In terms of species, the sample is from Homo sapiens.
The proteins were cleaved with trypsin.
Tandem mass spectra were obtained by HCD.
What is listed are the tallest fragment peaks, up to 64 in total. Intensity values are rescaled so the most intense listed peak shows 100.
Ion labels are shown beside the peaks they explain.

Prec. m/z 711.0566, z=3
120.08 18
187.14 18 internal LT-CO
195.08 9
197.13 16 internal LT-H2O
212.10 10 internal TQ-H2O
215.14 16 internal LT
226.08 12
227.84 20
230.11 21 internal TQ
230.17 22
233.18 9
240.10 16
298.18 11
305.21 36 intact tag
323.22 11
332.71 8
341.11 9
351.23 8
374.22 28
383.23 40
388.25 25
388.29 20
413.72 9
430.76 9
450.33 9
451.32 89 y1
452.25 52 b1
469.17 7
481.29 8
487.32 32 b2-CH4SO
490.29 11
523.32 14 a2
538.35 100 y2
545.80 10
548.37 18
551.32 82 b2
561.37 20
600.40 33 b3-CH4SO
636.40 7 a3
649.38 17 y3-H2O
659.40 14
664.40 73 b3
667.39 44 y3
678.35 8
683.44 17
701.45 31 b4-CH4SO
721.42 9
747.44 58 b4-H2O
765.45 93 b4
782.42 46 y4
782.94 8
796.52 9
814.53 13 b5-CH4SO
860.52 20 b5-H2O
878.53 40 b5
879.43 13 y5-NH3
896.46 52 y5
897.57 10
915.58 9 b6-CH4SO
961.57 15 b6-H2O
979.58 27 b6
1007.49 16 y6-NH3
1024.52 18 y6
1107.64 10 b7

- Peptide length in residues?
  Residues: 13.

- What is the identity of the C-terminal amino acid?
  The residue is lysine (K).

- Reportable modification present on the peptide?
  Yes, the peptide bears a TMTpro tag on the N-terminus, oxidation on M1 and a TMTpro tag on K13.

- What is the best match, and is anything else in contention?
  - (tmtpro)-M(ox)VLTLTQQNDESK(tmtpro) (0.99)